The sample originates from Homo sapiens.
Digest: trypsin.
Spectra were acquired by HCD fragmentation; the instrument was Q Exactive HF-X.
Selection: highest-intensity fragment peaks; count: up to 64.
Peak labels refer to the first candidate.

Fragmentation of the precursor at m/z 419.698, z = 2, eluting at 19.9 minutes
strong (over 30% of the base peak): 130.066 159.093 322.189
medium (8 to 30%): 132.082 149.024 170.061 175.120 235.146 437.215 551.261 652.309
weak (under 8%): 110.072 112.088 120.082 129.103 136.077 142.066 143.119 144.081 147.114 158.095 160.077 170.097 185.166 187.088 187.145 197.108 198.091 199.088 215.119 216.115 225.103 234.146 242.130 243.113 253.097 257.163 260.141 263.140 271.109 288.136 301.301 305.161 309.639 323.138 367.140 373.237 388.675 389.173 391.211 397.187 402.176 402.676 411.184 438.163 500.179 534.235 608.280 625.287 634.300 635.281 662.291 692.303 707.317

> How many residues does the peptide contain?
Its length is 7 residues.

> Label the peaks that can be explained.
imm(R-NH3): 112.088
imm(F): 120.082
y1-NH3: 158.095
imm(W): 159.093
y1: 175.120
y2-NH3: 305.161
y2: 322.189
b4: 402.176
precursor-NH3 2+: 411.184
y3: 437.215
b5-NH3: 500.179
y6-H2O: 634.300
y6-NH3: 635.281
y6: 652.309

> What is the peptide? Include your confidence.
WASGN(+0.98)FR, 98%

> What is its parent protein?
GTP-binding protein Di-Ras3 (DIRAS3, O95661), residues 57 to 63.

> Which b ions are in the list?
b4.

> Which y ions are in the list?
y1, y2, y3 and y6.

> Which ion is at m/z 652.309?
The peak at m/z 652.309 is the ion y6, which here means the last 6 residues (ASGNFR), charge 1+.